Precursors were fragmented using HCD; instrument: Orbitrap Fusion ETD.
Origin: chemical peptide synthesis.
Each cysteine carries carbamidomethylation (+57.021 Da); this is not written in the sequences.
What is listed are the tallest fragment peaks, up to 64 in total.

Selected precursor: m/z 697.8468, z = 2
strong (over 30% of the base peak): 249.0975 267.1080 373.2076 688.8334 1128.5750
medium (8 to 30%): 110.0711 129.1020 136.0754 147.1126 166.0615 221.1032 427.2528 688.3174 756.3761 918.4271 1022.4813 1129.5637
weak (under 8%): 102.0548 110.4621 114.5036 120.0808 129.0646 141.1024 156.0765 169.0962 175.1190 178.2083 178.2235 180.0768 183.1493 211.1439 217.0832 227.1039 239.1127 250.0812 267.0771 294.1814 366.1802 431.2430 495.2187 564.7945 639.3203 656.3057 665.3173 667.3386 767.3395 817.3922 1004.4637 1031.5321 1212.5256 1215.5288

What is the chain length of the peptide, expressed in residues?
Its length is 12 residues.

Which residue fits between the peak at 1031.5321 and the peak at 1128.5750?
The distance between the peaks is 97.0429, which fits the residue mass of proline (P), 97.0528.

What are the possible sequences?
EHPLTSELDPEK 0.99

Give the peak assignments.
m/z 102.0548: a1
m/z 110.0711: immonium H
m/z 129.1020: y1-H2O
m/z 147.1126: y1
m/z 183.1493: internal-PL-CO
m/z 211.1439: internal-PL
m/z 217.0832: internal-SE
m/z 227.1039: internal-PE
m/z 239.1127: a2
m/z 249.0975: b2-H2O
m/z 267.1080: b2
m/z 373.2076: y3
m/z 564.7945: y10(2+)
m/z 665.3173: b6
m/z 688.8334: prec-H2O(2+)
m/z 817.3922: y7
m/z 918.4271: y8
m/z 1004.4637: b9-H2O
m/z 1022.4813: b9
m/z 1031.5321: y9
m/z 1128.5750: y10
m/z 1129.5637: y10 M+1

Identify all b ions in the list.
b2, b6 and b9.